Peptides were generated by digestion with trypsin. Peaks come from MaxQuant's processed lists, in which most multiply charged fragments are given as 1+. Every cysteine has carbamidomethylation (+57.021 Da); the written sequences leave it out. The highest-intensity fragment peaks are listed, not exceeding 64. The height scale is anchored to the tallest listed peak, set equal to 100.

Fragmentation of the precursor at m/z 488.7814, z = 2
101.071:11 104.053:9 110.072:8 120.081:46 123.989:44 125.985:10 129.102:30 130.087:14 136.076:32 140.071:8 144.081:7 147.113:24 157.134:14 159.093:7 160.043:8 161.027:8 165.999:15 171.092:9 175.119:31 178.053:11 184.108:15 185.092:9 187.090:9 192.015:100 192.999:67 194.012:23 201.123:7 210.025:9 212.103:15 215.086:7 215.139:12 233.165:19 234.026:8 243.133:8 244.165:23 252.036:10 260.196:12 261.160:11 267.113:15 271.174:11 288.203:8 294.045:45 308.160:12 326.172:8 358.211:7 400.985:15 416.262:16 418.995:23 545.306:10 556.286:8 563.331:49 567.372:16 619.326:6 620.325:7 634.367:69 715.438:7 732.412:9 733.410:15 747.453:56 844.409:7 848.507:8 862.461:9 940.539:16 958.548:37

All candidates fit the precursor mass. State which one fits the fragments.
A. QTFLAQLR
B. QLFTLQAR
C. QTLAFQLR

C; QTLAFQLR. Matched b and y ions by option: 5 for A, 2 for B and 7 for C.

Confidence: 99%
Labelled peaks:
ion	m/z
a1+	101.071
imm(F)	120.081
y1+	175.119
b2-H2O+	212.103
y2-NH3+	271.174
y2+	288.203
b3-NH3+	326.172
y3+	416.262
y4+	563.331
y5+	634.367
y6+	747.453
y7+	848.507